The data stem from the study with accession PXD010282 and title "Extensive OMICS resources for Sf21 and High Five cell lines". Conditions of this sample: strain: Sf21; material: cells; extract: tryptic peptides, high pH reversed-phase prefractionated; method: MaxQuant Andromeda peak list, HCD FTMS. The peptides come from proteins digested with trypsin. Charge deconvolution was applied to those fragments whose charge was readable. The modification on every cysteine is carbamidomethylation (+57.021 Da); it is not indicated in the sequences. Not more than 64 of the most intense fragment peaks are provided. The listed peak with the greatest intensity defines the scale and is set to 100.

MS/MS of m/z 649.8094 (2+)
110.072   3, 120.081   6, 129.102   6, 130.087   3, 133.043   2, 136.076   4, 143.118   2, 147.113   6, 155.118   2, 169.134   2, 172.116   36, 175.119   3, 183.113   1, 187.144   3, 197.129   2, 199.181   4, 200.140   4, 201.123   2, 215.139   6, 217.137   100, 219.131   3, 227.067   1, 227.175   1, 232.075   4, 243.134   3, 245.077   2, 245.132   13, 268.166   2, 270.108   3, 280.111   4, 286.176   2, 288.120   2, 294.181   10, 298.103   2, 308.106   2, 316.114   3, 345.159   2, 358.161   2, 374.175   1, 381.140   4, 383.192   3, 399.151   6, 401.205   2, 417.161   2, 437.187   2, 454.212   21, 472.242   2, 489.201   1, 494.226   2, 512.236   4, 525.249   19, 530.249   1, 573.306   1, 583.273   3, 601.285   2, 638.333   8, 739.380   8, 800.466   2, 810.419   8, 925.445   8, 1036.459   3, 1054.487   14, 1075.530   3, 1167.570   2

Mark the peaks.
147.113: y1, 294.181: y2, 454.212: y3, 525.249: y4, 638.333: y5, 739.380: y6, 810.419: y7, 925.445: y8, 1054.487: y9, 1167.570: y10, 245.132: b2, 374.175: b3, 489.201: b4, 129.102: y1-18, 130.087: y1-17, 437.187: y3-17, 217.137: a2, 187.144: int. TL-28, 197.129: int. TL-18, 215.139: int. TL, 227.067: int. ED-18, 232.075: int. AC, 243.134: int. IE, 245.077: int. ED, 268.166: int. ATL-18, 270.108: int. DAT-18, 280.111: int. CF-28, 286.176: int. ATL, 288.120: int. DAT, 298.103: int. EDA-18, 308.106: int. CF, 316.114: int. EDA, 345.159: int. LAC, 358.161: int. IED, 401.205: int. DATL, 417.161: int. EDAT, 120.081: imm(F), 133.043: imm(C(cam))

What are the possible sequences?
MIEDATLACFK (prob. 0.85) or MIEDATIACFK (prob. 0.15)

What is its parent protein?
Elongation factor Ts, mitochondrial (LOC118273535, A0A9R0DAI6, Spodoptera frugiperda), residues 120 to 130 (not unique: other genes encoding it, 2).

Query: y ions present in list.
y1, y2, y3, y4, y5, y6, y7, y8, y9 and y10.